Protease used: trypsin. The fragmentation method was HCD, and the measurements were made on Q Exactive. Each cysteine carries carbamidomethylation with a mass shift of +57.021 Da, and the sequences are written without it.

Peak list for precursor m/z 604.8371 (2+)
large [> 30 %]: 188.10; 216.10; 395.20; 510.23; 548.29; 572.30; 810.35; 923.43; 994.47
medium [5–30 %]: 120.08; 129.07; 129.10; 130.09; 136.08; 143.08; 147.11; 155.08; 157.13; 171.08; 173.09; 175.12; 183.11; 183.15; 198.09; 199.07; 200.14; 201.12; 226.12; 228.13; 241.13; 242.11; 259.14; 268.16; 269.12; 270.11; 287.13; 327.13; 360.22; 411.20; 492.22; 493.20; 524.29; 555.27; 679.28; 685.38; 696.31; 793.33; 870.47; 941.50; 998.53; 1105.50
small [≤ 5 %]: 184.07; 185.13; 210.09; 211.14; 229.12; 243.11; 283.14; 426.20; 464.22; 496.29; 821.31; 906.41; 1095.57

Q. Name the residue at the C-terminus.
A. Lysine, K.

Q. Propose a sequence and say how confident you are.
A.
1) LPGAGQLPDNVK (confidence 99%)

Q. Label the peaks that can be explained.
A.
mz,ion
129.10,y1-H2O
130.09,y1-NH3
147.11,y1
183.15,a2
211.14,b2
268.16,b3
360.22,y3
496.29,a6
524.29,b6
548.29,y11++
555.27,y5-NH3
572.30,y5
685.38,y6
870.47,y8
941.50,y9
998.53,y10
1095.57,y11

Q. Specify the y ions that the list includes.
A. y1, y3, y5, y6, y8, y9, y10 and y11.

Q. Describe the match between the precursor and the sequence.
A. m/z (calc) = 604.8353; error = +2.9 ppm.